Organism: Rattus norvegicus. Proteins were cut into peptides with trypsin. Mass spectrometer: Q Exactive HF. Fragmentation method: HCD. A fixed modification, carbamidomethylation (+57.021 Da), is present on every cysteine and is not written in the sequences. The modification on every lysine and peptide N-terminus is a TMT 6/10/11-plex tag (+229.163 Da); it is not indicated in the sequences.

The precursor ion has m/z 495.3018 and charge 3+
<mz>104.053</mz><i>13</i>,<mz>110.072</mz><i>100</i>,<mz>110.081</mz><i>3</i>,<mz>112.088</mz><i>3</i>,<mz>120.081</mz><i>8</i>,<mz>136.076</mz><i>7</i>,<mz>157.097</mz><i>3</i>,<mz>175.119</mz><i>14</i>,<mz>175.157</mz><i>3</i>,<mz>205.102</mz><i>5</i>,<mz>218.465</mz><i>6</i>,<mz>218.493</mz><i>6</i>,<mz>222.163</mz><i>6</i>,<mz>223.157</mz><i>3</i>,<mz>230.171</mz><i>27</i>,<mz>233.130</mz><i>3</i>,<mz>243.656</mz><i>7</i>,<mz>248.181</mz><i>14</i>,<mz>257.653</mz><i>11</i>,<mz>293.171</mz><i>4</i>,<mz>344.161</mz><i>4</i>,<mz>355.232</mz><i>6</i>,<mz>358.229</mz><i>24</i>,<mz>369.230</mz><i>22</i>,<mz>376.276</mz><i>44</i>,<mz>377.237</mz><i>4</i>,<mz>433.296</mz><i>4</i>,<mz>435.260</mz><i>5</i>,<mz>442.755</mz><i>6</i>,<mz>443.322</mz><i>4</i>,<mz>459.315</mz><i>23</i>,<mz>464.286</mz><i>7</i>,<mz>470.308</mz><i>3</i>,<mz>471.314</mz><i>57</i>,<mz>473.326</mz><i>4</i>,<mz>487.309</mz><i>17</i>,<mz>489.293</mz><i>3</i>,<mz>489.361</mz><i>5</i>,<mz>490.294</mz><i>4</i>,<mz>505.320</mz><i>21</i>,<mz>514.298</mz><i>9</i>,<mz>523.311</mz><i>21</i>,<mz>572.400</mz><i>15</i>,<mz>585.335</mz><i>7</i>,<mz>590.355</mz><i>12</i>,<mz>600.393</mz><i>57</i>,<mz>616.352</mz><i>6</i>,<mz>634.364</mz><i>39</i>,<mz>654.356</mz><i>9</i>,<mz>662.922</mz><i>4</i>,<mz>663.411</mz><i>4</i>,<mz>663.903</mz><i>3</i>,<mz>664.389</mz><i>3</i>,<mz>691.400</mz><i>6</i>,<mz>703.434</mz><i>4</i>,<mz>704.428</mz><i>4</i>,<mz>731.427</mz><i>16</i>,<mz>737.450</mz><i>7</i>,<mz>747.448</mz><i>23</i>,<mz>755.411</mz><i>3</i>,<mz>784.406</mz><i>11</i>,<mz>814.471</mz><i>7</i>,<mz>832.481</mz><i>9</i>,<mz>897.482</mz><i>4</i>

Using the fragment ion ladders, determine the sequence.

The neutral mass of the precursor (m/z 495.3018, 3+) is 1482.884 Da.

y series, read from the C-terminus, beginning at water plus a proton (19.018):
y1 376.276: +357.258 = K(+229.16)
y2 505.320: +129.044 = E
y3 634.364: +129.044 = E
y4 747.448: +113.084 = L/I
From the last y ion up to MH+: 736.44 = residues not identified by this step

b ladder from the N-terminus, baseline proton = 1.007:
b ion 487.309: +486.302 = tentatively R + T, after taking off the terminal +229.16, order unknown
b ion 600.393: +113.084 = L/I
b ion 737.450: +137.057 = H

That gives [gap 486.302]LHLEEK; these steps do not settle the rest. L stands for leucine or isoleucine, which have the same mass.

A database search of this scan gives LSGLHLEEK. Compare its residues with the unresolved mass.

(tmt)-LSG accounts for the 486.302 gap (calc. 486.300).
Peptide mass: 1482.881 Da (calculated).

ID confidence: very strong
Peak labels: 110.072 immonium H, 230.171 whole tag, 369.230 b_5^2+, 376.276 y_1, 442.755 y_5^2+, 459.315 a_3, 487.309 b_3, 490.294 b_7^2+, 505.320 y_2, 572.400 a_4, 600.393 b_4, 616.352 y_3-18, 634.364 y_3, 737.450 b_5, 747.448 y_4